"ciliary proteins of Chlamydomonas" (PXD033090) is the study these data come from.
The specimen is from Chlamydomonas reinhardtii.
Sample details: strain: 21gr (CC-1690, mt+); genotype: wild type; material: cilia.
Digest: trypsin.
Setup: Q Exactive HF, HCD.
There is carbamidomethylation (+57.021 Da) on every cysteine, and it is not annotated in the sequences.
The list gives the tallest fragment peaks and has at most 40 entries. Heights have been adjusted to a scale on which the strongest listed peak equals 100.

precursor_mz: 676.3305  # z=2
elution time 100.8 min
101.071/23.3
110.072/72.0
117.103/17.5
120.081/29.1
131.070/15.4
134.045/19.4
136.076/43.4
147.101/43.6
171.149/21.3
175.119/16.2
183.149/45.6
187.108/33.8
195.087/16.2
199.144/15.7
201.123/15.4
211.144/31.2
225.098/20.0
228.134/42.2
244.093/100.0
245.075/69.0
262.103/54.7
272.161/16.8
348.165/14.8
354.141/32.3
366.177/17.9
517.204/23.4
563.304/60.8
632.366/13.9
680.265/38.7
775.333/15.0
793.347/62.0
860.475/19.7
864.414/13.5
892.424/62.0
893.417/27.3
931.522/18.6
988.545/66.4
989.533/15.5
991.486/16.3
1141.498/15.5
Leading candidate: SHEYYLVVVQD - 99%
Modifications: none
Calculated mass: 1350.6456 Da
Intensity explained: 56%
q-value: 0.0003
Neutral mass: 1350.646 Da
Stretches of unproven order: S1-H2
Marked peaks:
101.071/23.3 <immonium Q>
110.072/72.0 <immonium H>
117.103/17.5 <?>
120.081/29.1 <?>
131.070/15.4 <?>
134.045/19.4 <y1>
136.076/43.4 <immonium Y>
147.101/43.6 <?>
171.149/21.3 <internal VV-CO>
175.119/16.2 <?>
183.149/45.6 <?>
187.108/33.8 <?>
195.087/16.2 <?>
199.144/15.7 <internal VV>
201.123/15.4 <?>
211.144/31.2 <?>
225.098/20.0 <b2>
228.134/42.2 <internal VQ>
244.093/100.0 <y2-H2O>
245.075/69.0 <y2-NH3>
262.103/54.7 <y2>
272.161/16.8 <?>
348.165/14.8 <?>
354.141/32.3 <b3>
366.177/17.9 <?>
517.204/23.4 <b4>
563.304/60.8 <?>
632.366/13.9 <?>
680.265/38.7 <b5>
775.333/15.0 <b6-H2O>
793.347/62.0 <b6>
860.475/19.7 <?>
864.414/13.5 <?>
892.424/62.0 <b7>
893.417/27.3 <?>
931.522/18.6 <?>
988.545/66.4 <?>
989.533/15.5 <?>
991.486/16.3 <b8>
1141.498/15.5 <?>